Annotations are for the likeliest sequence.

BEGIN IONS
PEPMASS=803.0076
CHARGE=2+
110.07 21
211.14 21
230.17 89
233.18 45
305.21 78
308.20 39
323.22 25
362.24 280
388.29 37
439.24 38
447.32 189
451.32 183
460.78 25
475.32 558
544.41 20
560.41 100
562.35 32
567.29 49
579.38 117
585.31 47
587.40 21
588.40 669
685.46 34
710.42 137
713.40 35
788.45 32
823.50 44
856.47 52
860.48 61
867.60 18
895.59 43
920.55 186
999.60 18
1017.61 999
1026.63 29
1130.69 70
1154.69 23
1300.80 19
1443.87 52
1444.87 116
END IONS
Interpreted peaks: 451.32 -> y1 +K[+304.2071], 579.38 -> y2 +Q, 710.42 -> y3 +M, 823.50 -> y4 +L, 920.55 -> y5 +P, 460.78 -> y5^2, 1017.61 -> y6 +P, 1130.69 -> y7 +L, 362.24 -> b1 +[+304.2071]-G, 475.32 -> b2 +I, 588.40 -> b3 +L, 685.46 -> b4 +P, 895.59 -> b6 +PL, 1026.63 -> b7 +M, 1154.69 -> b8 +Q, 562.35 -> y2-NH3, 447.32 -> a2, 560.41 -> a3, 867.60 -> a6, 211.14 -> int. LP, 308.20 -> int. LPP, 439.24 -> int. PPLM, 567.29 -> int. PPLMQ, 305.21 -> whole tag
Top hit: [+304.2071]-GILPPLMQK[+304.2071] (0.99)
Chemical formula: C62[13C]14H131N13[15N]4O17S; Precursor error: +1.6 ppm; Matched intensity: 85%; Backbone bonds with an ion: 8 of 8; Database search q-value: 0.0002; Protein's organism: Mus musculus; Precursor neutral mass: 1604.001 Da

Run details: Taxon: Mus musculus. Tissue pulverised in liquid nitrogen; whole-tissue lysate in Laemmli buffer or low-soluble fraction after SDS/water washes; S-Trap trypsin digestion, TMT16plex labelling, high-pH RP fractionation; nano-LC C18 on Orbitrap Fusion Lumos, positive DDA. The sample: strain: C57BL/6J; genotype: wild type; mixed in run: ages 6, 15, 24 and 30 months. Cleavage enzyme: trypsin. MS used: Orbitrap Fusion Lumos.